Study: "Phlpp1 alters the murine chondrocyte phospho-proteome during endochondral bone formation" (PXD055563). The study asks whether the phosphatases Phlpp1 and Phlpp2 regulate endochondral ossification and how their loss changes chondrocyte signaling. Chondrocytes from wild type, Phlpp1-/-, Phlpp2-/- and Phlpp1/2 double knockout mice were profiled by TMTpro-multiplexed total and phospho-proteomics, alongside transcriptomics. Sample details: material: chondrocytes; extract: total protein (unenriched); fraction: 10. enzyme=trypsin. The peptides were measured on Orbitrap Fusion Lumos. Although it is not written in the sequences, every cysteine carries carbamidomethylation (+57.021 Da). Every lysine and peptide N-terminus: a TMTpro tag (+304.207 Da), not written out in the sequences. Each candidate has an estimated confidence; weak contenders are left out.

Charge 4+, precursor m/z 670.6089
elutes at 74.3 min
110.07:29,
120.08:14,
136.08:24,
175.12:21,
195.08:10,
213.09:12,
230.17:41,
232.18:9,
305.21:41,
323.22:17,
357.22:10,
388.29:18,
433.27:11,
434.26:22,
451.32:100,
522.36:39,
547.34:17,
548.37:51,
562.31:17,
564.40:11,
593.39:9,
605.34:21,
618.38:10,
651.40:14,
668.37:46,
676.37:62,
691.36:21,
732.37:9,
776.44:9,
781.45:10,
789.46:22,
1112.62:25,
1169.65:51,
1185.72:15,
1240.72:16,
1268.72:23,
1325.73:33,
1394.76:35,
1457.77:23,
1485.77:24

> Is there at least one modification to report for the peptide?
Modifications to report: none.

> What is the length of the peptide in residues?
It has 16 residues.

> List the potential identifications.
KMEDGVGCLETAEEAK - very high

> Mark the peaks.
305.21 -> cleaved tag | 451.32 -> y1 | 522.36 -> y2 | 651.40 -> y3 | 1112.62 -> b4 | 1169.65 -> b5 | 1240.72 -> a6 | 1268.72 -> b6 | 1325.73 -> b7 | 1457.77 -> a8 | 1485.77 -> b8

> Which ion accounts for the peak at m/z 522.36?
m/z 522.36 = y2; the last 2 residues (AK), charge 1+.

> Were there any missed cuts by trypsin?
The sequence shows 1: after K1.